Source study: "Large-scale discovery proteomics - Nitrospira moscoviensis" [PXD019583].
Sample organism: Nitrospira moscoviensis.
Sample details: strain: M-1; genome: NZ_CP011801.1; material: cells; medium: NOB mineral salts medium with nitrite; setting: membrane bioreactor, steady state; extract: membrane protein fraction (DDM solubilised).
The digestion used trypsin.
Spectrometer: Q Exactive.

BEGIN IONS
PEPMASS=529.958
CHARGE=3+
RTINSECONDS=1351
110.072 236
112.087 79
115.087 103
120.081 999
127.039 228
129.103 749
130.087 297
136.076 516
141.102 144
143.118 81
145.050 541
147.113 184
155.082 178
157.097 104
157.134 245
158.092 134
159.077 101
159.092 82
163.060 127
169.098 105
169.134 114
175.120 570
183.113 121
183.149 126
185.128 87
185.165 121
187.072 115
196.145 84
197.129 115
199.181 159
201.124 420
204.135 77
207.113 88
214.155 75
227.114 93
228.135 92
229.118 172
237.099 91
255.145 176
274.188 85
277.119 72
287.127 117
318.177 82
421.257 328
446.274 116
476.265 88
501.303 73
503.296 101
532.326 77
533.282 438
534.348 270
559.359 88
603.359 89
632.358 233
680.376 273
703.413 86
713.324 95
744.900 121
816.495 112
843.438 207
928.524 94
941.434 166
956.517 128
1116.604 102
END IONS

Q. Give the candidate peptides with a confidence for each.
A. VESRPEENLLFVR
Confidence: high
Alternatives: none

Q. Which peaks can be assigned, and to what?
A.
112.087,imm. R-NH3
120.081,imm. F
158.092,y1-NH3
175.120,y1
201.124,a2
229.118,b2
274.188,y2
421.257,y3
534.348,y4
680.376,y11++
744.900,y12++
941.434,b8
1116.604,y9

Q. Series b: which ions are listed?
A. b2 and b8.

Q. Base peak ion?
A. The peak at m/z 120.081 belongs to imm. F, i.e. the immonium ion of phenylalanine.

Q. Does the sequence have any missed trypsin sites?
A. No missed sites.

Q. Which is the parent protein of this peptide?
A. Large ribosomal subunit protein uL3 (rplC, A0A0K2G9U3), residues 175 to 187.